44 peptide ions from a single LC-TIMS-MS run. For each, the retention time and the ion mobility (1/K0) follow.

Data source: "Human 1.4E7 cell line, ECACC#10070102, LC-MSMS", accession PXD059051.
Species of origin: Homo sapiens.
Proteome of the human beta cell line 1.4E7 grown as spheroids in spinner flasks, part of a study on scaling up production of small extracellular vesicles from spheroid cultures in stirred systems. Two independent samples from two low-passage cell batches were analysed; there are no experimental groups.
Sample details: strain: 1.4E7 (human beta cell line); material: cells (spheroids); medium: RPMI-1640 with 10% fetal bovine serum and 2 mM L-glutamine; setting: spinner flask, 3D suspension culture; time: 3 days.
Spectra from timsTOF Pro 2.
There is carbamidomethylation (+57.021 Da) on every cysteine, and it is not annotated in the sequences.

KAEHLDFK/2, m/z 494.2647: 7.3 min, 1/K0 0.824
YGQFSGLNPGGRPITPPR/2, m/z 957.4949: 23.0 min, 1/K0 1.197
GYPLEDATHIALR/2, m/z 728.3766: 29.2 min, 1/K0 1.041
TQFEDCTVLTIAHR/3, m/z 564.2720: 25.6 min, 1/K0 0.825
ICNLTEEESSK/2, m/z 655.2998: 10.7 min, 1/K0 0.923
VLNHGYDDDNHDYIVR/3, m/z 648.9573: 14.1 min, 1/K0 0.919
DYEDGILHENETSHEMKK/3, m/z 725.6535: 14.1 min, 1/K0 0.925
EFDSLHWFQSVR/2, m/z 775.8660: 34.1 min, 1/K0 1.039
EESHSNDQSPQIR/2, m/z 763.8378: 6.0 min, 1/K0 0.963
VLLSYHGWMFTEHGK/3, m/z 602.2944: 29.5 min, 1/K0 0.857
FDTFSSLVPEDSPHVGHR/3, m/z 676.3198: 27.0 min, 1/K0 0.929
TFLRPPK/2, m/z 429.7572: 11.3 min, 1/K0 0.795
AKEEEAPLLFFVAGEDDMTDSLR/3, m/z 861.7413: 41.8 min, 1/K0 0.961
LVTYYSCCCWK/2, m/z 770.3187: 24.1 min, 1/K0 1.020
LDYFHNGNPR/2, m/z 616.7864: 13.5 min, 1/K0 0.927
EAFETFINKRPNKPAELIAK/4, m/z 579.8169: 23.8 min, 1/K0 0.869
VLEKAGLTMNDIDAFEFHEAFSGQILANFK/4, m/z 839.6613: 41.3 min, 1/K0 1.047
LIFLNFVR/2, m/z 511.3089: 39.6 min, 1/K0 0.846
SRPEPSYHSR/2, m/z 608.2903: 4.8 min, 1/K0 0.868
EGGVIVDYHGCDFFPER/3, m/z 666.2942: 30.7 min, 1/K0 0.856
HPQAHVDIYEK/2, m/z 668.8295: 8.6 min, 1/K0 0.950
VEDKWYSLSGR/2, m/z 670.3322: 19.7 min, 1/K0 0.963
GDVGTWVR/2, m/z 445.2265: 17.0 min, 1/K0 0.767
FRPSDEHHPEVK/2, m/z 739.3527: 6.1 min, 1/K0 0.969
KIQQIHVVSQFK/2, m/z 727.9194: 14.6 min, 1/K0 1.022
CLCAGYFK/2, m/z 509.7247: 19.0 min, 1/K0 0.823
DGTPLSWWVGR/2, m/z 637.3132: 39.1 min, 1/K0 0.914
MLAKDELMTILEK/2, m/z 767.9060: 34.7 min, 1/K0 1.044
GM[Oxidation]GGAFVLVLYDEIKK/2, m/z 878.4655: 38.9 min, 1/K0 1.200
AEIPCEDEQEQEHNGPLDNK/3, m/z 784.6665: 14.0 min, 1/K0 0.890
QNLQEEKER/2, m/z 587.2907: 4.8 min, 1/K0 0.886
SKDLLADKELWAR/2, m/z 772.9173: 23.1 min, 1/K0 1.051
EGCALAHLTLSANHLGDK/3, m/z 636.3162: 23.7 min, 1/K0 0.913
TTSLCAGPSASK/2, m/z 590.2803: 8.5 min, 1/K0 0.868
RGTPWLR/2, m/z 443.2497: 13.1 min, 1/K0 0.775
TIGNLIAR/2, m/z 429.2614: 19.3 min, 1/K0 0.774
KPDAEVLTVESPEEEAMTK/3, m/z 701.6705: 22.7 min, 1/K0 0.871
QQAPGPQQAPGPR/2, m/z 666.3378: 8.2 min, 1/K0 0.926
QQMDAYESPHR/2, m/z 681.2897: 8.4 min, 1/K0 0.917
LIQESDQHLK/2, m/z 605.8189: 8.2 min, 1/K0 0.937
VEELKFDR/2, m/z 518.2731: 14.2 min, 1/K0 0.850
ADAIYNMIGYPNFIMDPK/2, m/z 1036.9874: 41.6 min, 1/K0 1.212
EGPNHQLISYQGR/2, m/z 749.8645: 13.4 min, 1/K0 0.985
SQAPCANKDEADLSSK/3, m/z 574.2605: 7.6 min, 1/K0 0.788